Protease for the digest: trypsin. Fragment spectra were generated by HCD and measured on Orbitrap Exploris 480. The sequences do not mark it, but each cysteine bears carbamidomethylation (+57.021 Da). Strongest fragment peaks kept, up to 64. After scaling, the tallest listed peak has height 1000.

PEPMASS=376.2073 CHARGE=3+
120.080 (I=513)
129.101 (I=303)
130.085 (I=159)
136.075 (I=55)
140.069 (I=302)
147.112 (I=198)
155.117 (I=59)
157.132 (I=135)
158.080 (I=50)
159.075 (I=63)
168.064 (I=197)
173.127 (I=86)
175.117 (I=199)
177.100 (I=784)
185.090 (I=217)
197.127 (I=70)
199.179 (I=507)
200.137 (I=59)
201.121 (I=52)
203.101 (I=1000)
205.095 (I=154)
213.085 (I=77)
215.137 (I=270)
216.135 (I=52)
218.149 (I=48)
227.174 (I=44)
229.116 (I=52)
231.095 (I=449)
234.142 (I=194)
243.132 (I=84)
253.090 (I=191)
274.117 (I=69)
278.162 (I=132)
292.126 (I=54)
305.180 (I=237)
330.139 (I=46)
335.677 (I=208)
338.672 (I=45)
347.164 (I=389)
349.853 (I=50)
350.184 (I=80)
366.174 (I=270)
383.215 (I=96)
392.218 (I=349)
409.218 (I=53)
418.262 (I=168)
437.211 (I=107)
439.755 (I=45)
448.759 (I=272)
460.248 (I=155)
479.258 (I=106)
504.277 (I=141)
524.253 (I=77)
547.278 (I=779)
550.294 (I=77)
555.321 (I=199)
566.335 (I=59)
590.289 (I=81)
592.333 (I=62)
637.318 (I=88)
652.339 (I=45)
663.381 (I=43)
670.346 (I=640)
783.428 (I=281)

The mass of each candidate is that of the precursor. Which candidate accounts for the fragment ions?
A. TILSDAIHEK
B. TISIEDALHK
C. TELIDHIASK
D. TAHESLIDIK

It is C, TELIDHIASK.

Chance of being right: 99%
Peak assignments:
ion	m/z
y(1)	147.112
y(2)	234.142
y(3)	305.180
y(4)	418.262
y(5)	555.321
y(5)^2	278.162
y(6)	670.346
y(6)^2	335.677
y(7)	783.428
y(7)^2	392.218
y(8)^2	448.759
b(2)	231.095
y(1)-H2O	129.101
y(1)-NH3	130.085
y(2)-H2O	216.135
y(4)-NH3^2	201.121
y(6)-H2O	652.339
y(7)-H2O^2	383.215
y(8)-H2O^2	439.755
y(9)-H2O^2	504.277
b(2)-H2O	213.085
a(2)	203.101
AS internal	159.075
LI-CO internal	199.179
EL-CO internal	215.137
LI internal	227.174
ID internal	229.116
EL internal	243.132
DH internal	253.090
IDH internal	366.174
HIAS internal	409.218
DHIA internal	437.211
LIDH internal	479.258